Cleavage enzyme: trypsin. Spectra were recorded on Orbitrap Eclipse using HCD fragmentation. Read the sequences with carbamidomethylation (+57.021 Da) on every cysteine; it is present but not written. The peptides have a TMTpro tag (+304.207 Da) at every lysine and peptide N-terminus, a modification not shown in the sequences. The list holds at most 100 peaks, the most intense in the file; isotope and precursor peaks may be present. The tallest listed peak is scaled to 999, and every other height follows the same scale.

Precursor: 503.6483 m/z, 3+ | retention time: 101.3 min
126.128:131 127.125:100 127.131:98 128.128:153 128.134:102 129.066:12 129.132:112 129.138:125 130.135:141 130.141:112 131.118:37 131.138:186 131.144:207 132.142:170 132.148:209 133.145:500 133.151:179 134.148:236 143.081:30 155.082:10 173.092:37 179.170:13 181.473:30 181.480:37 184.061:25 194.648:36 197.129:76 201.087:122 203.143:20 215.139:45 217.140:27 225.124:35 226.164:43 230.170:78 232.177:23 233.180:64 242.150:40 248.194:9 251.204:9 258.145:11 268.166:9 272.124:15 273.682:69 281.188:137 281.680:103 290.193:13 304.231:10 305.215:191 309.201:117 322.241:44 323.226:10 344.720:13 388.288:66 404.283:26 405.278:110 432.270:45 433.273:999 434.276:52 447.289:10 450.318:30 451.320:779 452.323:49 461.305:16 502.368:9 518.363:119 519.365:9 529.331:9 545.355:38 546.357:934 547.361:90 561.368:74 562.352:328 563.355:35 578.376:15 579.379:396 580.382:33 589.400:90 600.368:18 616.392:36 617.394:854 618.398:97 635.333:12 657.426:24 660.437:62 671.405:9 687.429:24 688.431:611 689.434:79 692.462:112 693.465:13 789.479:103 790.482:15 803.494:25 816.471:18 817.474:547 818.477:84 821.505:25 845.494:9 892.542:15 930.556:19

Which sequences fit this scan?
QLAAELQK
Conf.: 99%

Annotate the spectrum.
* 433.273 = b1
* 546.357 = b2
* 617.394 = b3
* 451.320 = y1
* 688.431 = b4
* 817.474 = b5
* 133.145 = reporter
* 579.379 = y2
* 562.352 = y2-NH3
* 134.148 = reporter
* 132.148 = reporter
* 131.144 = reporter
* 305.215 = cleaved tag
* 131.138 = reporter
* 133.151 = reporter
* 132.142 = reporter
* 128.128 = reporter
* 130.135 = reporter
* 126.128 = reporter
* 129.138 = reporter
* 201.087 = AE internal
* 518.363 = a2
* 130.141 = reporter
* 692.462 = y3
* 129.132 = reporter
* 405.278 = a1
* 281.680 = y2-NH3++
* 789.479 = a5
* 128.134 = reporter
* 127.125 = reporter
* 127.131 = reporter
* 618.398 = b3 13C
* 589.400 = a3
* 547.361 = b2 13C
* 818.477 = b5 13C
* 689.434 = b4 13C
* 561.368 = y2-H2O
* 660.437 = a4
* 434.276 = b1 13C
* 452.323 = y1 13C
* 226.164 = y1++
* 242.150 = LQ internal
* 173.092 = AE-CO internal
* 563.355 = y2-NH3 13C
* 580.382 = y2 13C
* 143.081 = AA internal
* 821.505 = y4
* 803.494 = y4-H2O
* 930.556 = b6
* 600.368 = b3-NH3
* 892.542 = y5
* 272.124 = AAE internal
* 790.482 = a5 13C
* 290.193 = y2++
* 693.465 = y3 13C
* 529.331 = b2-NH3
* 519.365 = a2 13C
* 671.405 = b4-NH3

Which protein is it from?
Protein piccolo (PCLO, Q9Y6V0, Homo sapiens), residues 4623 to 4630 (other genes whose proteins hold it: 1).

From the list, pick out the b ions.
b1, b2, b3, b4, b5 and b6.